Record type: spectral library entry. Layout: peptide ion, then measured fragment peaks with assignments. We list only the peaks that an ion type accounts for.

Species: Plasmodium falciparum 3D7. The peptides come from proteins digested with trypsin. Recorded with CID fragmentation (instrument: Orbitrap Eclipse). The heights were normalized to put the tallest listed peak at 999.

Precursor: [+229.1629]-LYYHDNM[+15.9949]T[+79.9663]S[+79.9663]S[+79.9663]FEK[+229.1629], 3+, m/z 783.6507
376.276 532 y1
461.238 104 b5^2
505.319 524 y2
518.260 151 b6^2
591.777 441 b7^2
633.296 999 b8-H3PO4^2
652.388 337 y3
665.755 125 y8-H3PO4^2
714.745 114 y8^2
721.410 244 y4-H3PO4
762.320 286 precursor-CH4SO^3
806.442 168 b4
819.386 166 y4
873.829 324 b11-H3PO4^2
888.408 221 y5-H3PO4
921.467 322 b5
938.352 110 b12-H3PO4^2
987.339 277 b12^2
1035.510 83 b6
Confidence: very strong, 99%